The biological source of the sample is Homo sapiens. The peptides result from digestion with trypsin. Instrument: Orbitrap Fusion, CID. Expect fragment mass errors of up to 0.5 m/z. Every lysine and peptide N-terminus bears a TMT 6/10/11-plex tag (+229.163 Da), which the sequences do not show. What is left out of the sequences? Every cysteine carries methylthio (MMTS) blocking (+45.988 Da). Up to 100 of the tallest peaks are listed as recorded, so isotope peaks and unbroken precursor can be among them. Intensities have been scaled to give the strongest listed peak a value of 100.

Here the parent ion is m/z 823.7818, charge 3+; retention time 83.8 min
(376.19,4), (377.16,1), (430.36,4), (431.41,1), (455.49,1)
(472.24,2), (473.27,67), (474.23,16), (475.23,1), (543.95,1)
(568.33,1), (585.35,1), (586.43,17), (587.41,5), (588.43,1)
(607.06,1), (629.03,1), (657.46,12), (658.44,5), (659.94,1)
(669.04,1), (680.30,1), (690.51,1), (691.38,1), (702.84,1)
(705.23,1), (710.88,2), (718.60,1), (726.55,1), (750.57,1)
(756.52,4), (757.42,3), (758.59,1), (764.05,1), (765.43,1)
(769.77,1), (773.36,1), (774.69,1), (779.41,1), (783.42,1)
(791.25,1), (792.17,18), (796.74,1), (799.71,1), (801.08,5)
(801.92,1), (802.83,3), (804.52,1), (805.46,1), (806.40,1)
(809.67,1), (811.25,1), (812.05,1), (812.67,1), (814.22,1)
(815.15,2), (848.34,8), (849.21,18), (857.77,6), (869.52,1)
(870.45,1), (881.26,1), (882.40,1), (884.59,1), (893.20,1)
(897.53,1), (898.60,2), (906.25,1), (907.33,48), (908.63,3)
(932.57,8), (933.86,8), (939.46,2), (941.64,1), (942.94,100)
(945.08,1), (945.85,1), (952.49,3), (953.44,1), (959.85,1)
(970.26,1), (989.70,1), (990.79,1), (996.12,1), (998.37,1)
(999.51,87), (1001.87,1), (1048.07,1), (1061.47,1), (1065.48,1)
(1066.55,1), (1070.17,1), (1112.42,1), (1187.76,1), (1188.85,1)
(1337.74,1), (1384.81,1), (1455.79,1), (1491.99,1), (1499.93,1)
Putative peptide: SLPYNQPGTCYTLVALPK
Certainty: high, 90%
Other possibilities: none found
Modifications: only the fixed ones; Elemental formula: C107[13C]8H183N23[15N]2O30S2; Monoisotopic mass: 2468.3213 Da; Precursor mass error: +0.9 ppm; Share of listed intensity explained: 66%; Cleavages seen: 8 of 17; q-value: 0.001; Species: Homo sapiens; Measured neutral mass: 2468.324 Da; Residues whose order the peaks leave open: S1-L2, P3-Q6, P7-T12
Identified fragments: 942.94 -> b15²⁺, 473.27 -> y2, 907.33 -> b14²⁺, 792.17 -> b12-H2O²⁺, 586.43 -> y3, 474.23 -> y2 iso1, 657.46 -> y4, 848.34 -> b13-H2O²⁺, 933.86 -> b15-H2O²⁺ or b15-NH3²⁺, 932.57 -> b6, 857.77 -> b13²⁺, 801.08 -> b12²⁺, 658.44 -> y4 iso1, 587.41 -> y3 iso1, 756.52 -> y5, 376.19 -> y1, 430.36 -> b2, 952.49 -> y7-H2O, 953.44 -> y7-H2O iso1, 377.16 -> y1 iso1, 431.41 -> b2 iso1